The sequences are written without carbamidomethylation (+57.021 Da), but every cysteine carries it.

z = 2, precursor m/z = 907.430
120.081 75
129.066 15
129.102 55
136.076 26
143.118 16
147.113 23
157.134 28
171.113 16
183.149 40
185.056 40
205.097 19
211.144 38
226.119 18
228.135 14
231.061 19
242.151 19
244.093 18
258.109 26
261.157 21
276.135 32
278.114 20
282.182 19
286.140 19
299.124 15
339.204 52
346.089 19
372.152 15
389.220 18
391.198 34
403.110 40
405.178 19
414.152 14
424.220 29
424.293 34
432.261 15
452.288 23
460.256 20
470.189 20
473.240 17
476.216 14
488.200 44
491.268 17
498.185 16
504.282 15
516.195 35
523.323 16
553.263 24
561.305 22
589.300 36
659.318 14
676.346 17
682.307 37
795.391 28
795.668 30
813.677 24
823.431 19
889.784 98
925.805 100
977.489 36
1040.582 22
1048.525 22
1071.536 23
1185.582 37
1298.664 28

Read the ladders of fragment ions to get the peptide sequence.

Neutral precursor mass: 1812.845 Da, from m/z 907.430 at charge 2+.

y-ion series, C-terminus onward, starting at 19.018 (water plus a proton):
y1 147.113: +128.095 = K
y2 261.157: +114.044 = N
y3 424.220: +163.063 = Y
y4 553.263: +129.043 = E
y5 682.307: +129.044 = E
y6 795.391: +113.084 = L/I
y8 1071.536: +276.145 = a gap that fits L/I + Y (order open)
y9 1185.582: +114.046 = N
y10 1298.664: +113.082 = L/I
From the last y ion to the whole peptide (MH+): 515.19 = a stretch that the mass alone does not identify

From the N-terminus, the b series, with one proton (1.007) as its origin:
b2 231.061: +230.054 = maybe D + D
b3 346.089: +115.028 = D
b4 403.110: +57.021 = G
b5 516.195: +113.085 = L/I

The steps fix {230.054}DGLLN{276.145}LEEYNK, where a mass stands for residues that they leave open. L stands for leucine or isoleucine, which have the same mass.

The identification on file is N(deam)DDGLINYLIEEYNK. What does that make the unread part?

Gap 230.054 -> N(deam)D (230.054)
Gap 276.145 -> YL (276.147)
Calculated mass 1812.842 Da; observed 1812.845 Da.

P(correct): 99%
Annotated peaks: 129.102 -> y1-H2O | 136.076 -> Y immonium | 147.113 -> y1 | 231.061 -> b2 | 261.157 -> y2 | 286.140 -> DGL internal | 346.089 -> b3 | 391.198 -> INY internal | 403.110 -> b4 | 424.220 -> y3 | 488.200 -> a5 | 498.185 -> b5-H2O | 504.282 -> LINY internal | 516.195 -> b5 | 553.263 -> y4 | 682.307 -> y5 | 795.391 -> y6 | 1071.536 -> y8 | 1185.582 -> y9 | 1298.664 -> y10